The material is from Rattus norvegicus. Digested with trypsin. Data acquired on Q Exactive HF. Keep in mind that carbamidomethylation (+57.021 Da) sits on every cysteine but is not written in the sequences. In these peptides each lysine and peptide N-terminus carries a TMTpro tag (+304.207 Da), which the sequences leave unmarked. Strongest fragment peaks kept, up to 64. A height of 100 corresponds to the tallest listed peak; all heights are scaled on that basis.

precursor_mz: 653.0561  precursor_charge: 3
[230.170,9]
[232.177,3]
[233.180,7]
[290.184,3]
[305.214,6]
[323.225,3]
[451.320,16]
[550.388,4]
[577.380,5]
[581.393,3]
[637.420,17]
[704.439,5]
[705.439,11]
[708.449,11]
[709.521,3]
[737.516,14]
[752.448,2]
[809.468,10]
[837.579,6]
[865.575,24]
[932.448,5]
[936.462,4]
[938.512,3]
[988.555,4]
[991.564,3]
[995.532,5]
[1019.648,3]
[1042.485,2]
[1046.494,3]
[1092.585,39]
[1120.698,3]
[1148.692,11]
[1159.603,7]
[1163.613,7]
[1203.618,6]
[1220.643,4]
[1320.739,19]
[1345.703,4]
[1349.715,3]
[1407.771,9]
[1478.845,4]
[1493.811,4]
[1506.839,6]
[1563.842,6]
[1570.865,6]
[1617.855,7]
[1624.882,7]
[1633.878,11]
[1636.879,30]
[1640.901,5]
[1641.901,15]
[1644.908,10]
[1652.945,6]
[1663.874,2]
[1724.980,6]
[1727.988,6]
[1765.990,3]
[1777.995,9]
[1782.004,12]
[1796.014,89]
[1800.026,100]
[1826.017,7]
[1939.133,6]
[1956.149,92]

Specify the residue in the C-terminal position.
Residue: lysine (K).

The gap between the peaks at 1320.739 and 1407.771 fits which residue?
Spacing 87.032 -> serine (S), residue mass 87.032.

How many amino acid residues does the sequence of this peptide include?
A total of 10 residues.

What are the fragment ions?
| m/z | ion |
|---|---|
| 451.320 | y1 +K |
| 550.388 | y2 +V |
| 637.420 | y3 +S |
| 752.448 | y4 +N[Deamidated] |
| 809.468 | y5 +G |
| 938.512 | y6 +E |
| 995.532 | y7 +G |
| 1092.585 | y8 +P |
| 1220.643 | y9 +Q |
| 737.516 | b1 +K |
| 865.575 | b2 +Q |
| 1019.648 | b4 +PG |
| 1148.692 | b5 +E |
| 1320.739 | b7 +GN[Deamidated] |
| 1407.771 | b8 +S |
| 1506.839 | b9 +V |
| 1203.618 | y9-NH3 |
| 709.521 | a1 |
| 837.579 | a2 |
| 1120.698 | a5 |
| 1478.845 | a9 |
| 305.214 | cleaved tag |

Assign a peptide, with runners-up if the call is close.
- KQPGEGN[Deamidated]SVK (prob. 0.99)

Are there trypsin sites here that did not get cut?
Uncut after K1; total 1.

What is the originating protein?
A-kinase anchor protein 7 isoforms delta and gamma (Akap7, Q6JP77), residues 328 to 337 (other genes whose proteins hold it: 1).

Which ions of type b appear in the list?
b1, b2, b4, b5, b7, b8 and b9.

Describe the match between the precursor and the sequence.
Calculation gives m/z 653.0560, hence an error of +0.2 ppm.